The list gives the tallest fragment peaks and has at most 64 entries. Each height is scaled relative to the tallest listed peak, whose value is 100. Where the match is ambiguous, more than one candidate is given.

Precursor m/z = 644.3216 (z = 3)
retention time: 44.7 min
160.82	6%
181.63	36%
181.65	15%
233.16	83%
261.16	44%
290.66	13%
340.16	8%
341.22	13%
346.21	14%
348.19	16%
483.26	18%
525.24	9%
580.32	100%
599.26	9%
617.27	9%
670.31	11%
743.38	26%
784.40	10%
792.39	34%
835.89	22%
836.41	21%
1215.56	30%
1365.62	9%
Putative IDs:
1) FLSPGTIDDELYPHQAK - very likely
Mods: none
Formula: C88H131N21O28
Monoisotopic mass: 1929.9472 Da
Bond coverage: 7 of 16
Source protein: V-type proton ATPase subunit a, vacuolar isoform (VPH1, P32563)
Measured neutral mass: 1929.943 Da
Order not shown by the fragments: F1-L2, P4-I7, D8-L11, Q15-K17
Ions assigned:
* 346.21 = y3
* 483.26 = y4
* 580.32 = y5
* 290.66 = y5++
* 743.38 = y6
* 1215.56 = y10
* 792.39 = y14++
* 835.89 = y15++
* 261.16 = b2
* 348.19 = b3
* 233.16 = a2

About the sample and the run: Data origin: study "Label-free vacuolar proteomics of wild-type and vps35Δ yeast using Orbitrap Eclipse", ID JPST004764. Species: Saccharomyces cerevisiae. Experimental condition: strain: BY4741; material: isolated vacuoles; genotype: wild type; time: stationary phase. The peptides result from digestion with trypsin. MS2 spectra: HCD, acquired on Orbitrap Eclipse.